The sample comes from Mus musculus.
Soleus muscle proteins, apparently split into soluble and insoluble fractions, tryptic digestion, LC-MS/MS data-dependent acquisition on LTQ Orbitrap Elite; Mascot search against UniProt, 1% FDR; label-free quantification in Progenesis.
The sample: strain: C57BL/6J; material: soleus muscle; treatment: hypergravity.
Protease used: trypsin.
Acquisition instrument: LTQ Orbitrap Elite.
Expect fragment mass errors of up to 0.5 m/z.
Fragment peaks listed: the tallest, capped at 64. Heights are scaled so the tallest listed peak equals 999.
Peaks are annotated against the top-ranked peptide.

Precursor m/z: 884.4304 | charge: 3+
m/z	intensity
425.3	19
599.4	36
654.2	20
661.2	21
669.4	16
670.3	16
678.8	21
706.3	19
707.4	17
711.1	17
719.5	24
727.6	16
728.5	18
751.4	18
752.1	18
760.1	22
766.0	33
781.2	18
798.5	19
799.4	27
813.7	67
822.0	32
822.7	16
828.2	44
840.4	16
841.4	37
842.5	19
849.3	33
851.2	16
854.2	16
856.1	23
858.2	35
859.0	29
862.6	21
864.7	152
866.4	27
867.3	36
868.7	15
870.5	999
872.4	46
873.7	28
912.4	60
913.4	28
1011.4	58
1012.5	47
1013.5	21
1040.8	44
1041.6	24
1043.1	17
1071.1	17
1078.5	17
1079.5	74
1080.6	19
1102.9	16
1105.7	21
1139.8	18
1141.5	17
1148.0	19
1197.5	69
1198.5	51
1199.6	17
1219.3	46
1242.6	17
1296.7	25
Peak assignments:
* 599.4 = y9++
* 870.5 = b14++
* 912.4 = y7+
* 913.4 = y7+ isotope
* 1011.4 = y8+
* 1012.5 = y8+ isotope
* 1079.5 = y17++
* 1197.5 = y9+
* 1198.5 = y9+ isotope
* 1296.7 = y10+
Potential peptides: {"GIWHNDNK(+43.01)SFLVWVNEEDHLR": "likely", "(+43.01)-GIWHNDNKSFLVWVNEEDHLR": "long shot"}
Neutral mass: 2650.269 Da